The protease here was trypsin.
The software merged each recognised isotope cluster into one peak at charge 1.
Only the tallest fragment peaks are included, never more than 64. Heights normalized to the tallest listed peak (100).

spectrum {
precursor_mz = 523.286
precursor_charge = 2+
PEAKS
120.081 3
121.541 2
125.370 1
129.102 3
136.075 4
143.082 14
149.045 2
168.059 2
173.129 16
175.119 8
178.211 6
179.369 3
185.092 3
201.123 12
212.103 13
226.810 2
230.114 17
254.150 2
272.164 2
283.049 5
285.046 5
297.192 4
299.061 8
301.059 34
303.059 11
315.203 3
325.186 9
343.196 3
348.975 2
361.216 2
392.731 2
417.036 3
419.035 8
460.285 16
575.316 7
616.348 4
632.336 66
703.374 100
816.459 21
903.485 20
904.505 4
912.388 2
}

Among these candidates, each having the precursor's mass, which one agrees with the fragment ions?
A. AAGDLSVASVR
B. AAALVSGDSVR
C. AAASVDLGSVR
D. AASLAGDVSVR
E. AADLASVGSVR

Candidate D. The matched b and y ions number 4 for A, 4 for B, 4 for C, 11 for D and 4 for E.

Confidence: near certain, 99%
What each peak is: b(2) at 143.082, int. SL-CO at 173.129, y(1) at 175.119, int. SL at 201.123, b(3)-H2O at 212.103, b(3) at 230.114, a(4) at 315.203, b(4)-H2O at 325.186, b(4) at 343.196, y(3) at 361.216, y(4) at 460.285, y(5) at 575.316, y(6) at 632.336, y(7) at 703.374, y(8) at 816.459, y(9) at 903.485